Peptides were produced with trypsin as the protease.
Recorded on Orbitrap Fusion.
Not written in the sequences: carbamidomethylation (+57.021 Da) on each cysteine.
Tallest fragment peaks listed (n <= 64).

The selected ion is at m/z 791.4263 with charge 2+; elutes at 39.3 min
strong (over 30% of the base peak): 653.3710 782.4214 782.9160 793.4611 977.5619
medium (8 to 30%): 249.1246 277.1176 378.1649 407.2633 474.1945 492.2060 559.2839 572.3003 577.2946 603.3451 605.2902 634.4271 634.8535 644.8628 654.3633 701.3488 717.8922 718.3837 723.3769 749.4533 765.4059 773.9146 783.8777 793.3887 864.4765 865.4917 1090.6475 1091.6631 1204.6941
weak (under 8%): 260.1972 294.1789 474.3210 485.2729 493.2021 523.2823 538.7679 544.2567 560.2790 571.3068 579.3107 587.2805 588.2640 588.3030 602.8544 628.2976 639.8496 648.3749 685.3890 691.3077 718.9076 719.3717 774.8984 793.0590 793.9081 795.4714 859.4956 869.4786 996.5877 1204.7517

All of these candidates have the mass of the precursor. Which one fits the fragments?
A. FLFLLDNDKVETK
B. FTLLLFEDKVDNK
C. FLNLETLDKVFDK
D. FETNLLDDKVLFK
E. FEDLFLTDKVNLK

D, peptide FETNLLDDKVLFK.

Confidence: very strong
Peak assignments: 249.12 a2 | 277.12 b2 | 294.18 y2 | 378.16 b3 | 407.26 y3 | 474.19 b4-H2O | 492.21 b4 | 538.77 b9++ | 577.29 a5 | 587.28 b5-H2O | 588.26 b5-NH3 | 588.30 b10++ | 602.85 y10++ | 605.29 b5 | 634.43 y5 | 644.86 y11-NH3++ | 653.37 y11++ | 701.35 b6-NH3 | 717.89 y12++ | 718.38 b6 | 749.45 y6 | 782.42 precursor-H2O++ | 782.92 precursor-NH3++ | 864.48 y7 | 977.56 y8 | 1090.65 y9 | 1204.69 y10